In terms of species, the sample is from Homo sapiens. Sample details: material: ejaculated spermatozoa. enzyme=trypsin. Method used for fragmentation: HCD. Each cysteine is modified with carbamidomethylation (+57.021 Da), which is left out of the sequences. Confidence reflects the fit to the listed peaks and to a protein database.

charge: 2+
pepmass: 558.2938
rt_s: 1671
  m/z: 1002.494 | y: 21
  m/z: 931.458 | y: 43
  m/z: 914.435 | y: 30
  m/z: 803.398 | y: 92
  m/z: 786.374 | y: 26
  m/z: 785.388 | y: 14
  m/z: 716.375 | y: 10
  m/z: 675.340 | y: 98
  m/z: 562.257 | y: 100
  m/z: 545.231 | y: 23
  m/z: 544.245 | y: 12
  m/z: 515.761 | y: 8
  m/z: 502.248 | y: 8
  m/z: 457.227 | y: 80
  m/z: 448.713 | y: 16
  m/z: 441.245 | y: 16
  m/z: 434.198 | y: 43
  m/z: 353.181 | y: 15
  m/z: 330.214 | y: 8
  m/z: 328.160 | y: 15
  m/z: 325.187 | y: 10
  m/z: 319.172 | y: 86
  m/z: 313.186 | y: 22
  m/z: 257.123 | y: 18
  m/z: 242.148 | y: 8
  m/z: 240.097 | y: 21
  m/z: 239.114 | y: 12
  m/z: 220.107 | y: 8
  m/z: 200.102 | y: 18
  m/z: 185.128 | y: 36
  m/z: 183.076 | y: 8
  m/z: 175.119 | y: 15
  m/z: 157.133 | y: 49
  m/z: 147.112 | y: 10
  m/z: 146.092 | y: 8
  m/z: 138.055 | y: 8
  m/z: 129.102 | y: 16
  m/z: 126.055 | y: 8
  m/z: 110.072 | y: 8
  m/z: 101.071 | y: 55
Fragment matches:
| m/z | ion |
|---|---|
| 101.071 | Q immonium |
| 157.133 | a2 |
| 175.119 | y1 |
| 185.128 | b2 |
| 200.102 | int. AQ |
| 242.148 | int. QI |
| 257.123 | int. QQ |
| 313.186 | b3 |
| 319.172 | y3 |
| 328.160 | int. AQQ |
| 434.198 | y4 |
| 441.245 | b4 |
| 457.227 | y8-H2O 2+ |
| 544.245 | y5-H2O |
| 545.231 | y5-NH3 |
| 562.257 | y5 |
| 675.340 | y6 |
| 785.388 | y7-H2O |
| 786.374 | y7-NH3 |
| 803.398 | y7 |
| 914.435 | y8-NH3 |
| 931.458 | y8 |
| 1002.494 | y9 |
Assignment: LAQQIQDGSR (0.99)
Mods: none | Elemental formula: C45H78N16O17 | Monoisotopic mass: 1114.5731 Da | Explained intensity: 84% | Source protein: Dynein axonemal heavy chain 2 (DNAH2, Q9P225) | Protein positions: 321-330 | Measured neutral mass: 1114.573 Da | Residues the ladder does not order: G8-S9